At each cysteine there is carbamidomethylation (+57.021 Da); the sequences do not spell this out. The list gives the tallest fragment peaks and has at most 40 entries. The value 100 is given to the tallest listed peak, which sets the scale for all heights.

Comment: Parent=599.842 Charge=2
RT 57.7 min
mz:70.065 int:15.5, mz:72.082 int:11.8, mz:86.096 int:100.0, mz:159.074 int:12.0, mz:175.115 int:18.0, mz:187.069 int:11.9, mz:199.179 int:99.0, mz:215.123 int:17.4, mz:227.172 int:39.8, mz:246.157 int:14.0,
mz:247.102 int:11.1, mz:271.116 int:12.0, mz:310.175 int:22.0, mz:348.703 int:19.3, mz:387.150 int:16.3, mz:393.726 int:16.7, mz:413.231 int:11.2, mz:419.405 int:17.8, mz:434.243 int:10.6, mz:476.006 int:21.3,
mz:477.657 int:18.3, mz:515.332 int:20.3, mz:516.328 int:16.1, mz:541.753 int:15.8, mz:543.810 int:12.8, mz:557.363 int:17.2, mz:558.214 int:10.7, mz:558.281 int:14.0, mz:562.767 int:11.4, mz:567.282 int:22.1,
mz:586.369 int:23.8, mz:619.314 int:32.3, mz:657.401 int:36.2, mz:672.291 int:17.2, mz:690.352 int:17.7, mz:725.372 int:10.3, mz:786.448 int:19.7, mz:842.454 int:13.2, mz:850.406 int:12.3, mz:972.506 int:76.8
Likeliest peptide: LLGEEAAGLVAR
ID confidence: very high
Mods: none
Calculated mass: 1197.6717 Da
Matched intensity: 56%
Backbone bonds with an ion: 7 of 11
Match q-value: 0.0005
Protein match: Heat shock 70 kDa protein 17 (L484_017703, W9SM97)
Position in protein: 74-85
Peak annotations: 72.08 is imm(V), 86.10 is imm(L/I), 175.12 is y1, 187.07 is internal GE, 199.18 is a2, 227.17 is b2, 246.16 is y2, 387.15 is internal GEEA, 393.73 is y8++, 413.23 is b4, 515.33 is y5, 586.37 is y6, 657.40 is y7, 786.45 is y8, 972.51 is y10

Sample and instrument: Sampled organism(s): Morus alba. The protease here was trypsin. The peptide ions were fragmented by CID; the mass spectrometer was 6550 iFunnel Q-TOF LC/MS.